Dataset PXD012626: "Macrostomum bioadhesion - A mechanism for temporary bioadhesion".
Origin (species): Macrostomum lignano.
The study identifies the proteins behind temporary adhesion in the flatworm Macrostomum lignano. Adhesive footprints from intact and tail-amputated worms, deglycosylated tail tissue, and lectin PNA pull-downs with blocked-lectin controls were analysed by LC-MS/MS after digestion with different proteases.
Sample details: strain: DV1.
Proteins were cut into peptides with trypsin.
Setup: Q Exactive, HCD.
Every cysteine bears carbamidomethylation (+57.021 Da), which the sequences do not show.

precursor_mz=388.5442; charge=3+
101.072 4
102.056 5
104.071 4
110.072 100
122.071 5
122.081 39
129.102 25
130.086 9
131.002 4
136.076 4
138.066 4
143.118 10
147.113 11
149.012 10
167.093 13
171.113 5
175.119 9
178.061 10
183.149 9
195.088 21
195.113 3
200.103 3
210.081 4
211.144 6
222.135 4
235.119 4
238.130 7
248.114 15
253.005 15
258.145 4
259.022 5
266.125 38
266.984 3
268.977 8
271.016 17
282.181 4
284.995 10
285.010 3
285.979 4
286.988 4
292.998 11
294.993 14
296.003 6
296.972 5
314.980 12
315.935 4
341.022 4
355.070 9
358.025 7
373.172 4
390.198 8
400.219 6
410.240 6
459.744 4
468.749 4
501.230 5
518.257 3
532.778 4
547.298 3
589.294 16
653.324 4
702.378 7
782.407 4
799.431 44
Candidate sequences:
- VAGHPLAQNEK	firm, 99%
Monoisotopic mass: 1162.6095 Da | Mass error: +1.1 ppm | Intensity explained: 51% | Bonds covered: 9 of 10 | Precursor neutral mass: 1162.611 Da | Order not fixed by the main ion series: N9-E10
Explained peaks:
- y1+ +K, 147.113
- y3+ +NE, 390.198
- y4+ +Q, 518.257
- y5+ +A, 589.294
- y6+ +L, 702.378
- y7+ +P, 799.431
- y7++, 400.219
- y8++ +H, 468.749
- y10++ +AG, 532.778
- b2+ +VA, 171.113
- y1-H2O+, 129.102
- y1-NH3+, 130.086
- y2-H2O+, 258.145
- y3-NH3+, 373.172
- y4-NH3+, 501.230
- y7-NH3+, 782.407
- y8-H2O++, 459.744
- a2+, 143.118
- internal AGH, 266.125
- internal PLA, 282.181
- internal PLAQ, 410.240
- internal PLAQNE, 653.324
- imm(Q), 101.072
- imm(E), 102.056
- imm(H), 110.072